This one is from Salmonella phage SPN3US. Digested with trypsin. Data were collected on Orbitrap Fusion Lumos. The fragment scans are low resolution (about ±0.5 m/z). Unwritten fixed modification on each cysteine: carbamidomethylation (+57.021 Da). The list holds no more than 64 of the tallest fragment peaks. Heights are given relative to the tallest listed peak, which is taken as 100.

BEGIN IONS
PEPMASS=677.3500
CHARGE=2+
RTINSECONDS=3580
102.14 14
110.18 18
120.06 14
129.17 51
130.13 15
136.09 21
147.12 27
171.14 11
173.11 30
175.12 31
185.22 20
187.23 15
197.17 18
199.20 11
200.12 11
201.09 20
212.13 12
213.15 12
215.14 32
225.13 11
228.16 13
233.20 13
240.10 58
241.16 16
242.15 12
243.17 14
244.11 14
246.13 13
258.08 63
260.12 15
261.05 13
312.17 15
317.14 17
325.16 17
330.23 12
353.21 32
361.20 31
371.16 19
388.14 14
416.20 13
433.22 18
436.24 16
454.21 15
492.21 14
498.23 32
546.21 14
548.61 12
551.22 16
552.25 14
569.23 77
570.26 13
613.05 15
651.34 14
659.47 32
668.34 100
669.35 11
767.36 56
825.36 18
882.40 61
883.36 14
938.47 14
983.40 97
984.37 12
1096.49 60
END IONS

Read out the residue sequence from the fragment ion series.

The precursor sits at m/z 677.3500 with charge 2+, so the neutral mass is 1352.685 Da.

For the y series, read from the C-terminus and start from water plus a proton (19.018):
y1 175.12: +156.10 = R
y2 361.20: +186.08 = W
y3 498.23: +137.03 = H
y4 569.23: +71.00 = A
y6 767.36: +198.13 = a gap (could be P + T, or V + V, in either order)
y7 882.40: +115.04 = D
y8 983.40: +101.00 = T
y9 1096.49: +113.09 = L/I
Remaining mass between the last y ion and MH+: 257.20 = a gap (could be A + W, or C(+57.02) + P, or E + K/Q, or R + T, in either order)

b series, N-terminal residue first, counted from a proton (1.007):
b2 258.08: +257.07 = a gap (could be A + W, or C(+57.02) + P, or E + K/Q, or R + T, in either order)
b3 371.16: +113.08 = L/I

These singly charged ions give only part of the sequence: <257.07>LTD<198.13>AHWR. L is written for L/I.

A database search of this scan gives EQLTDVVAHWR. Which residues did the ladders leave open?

The gap of 257.07 is EQ, calculated 257.101.
The gap of 198.13 is VV, calculated 198.137.
The whole peptide comes to 1352.684 Da, against 1352.685 measured.

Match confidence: confident
Peak identities: y8 at 983.40; y4 at 569.23; b2 at 258.08; y7 at 882.40; y9 at 1096.49; b2-H2O at 240.10; y6 at 767.36; y3 at 498.23; b3-H2O at 353.21; y1 at 175.12; y2 at 361.20; b3 at 371.16; imm. H at 110.18; y4-H2O at 551.22; b4-H2O at 454.21; y10 2+ at 613.05; y5-NH3 at 651.34; y8 2+ at 492.21; y7 iso1 at 883.36; y8 iso1 at 984.37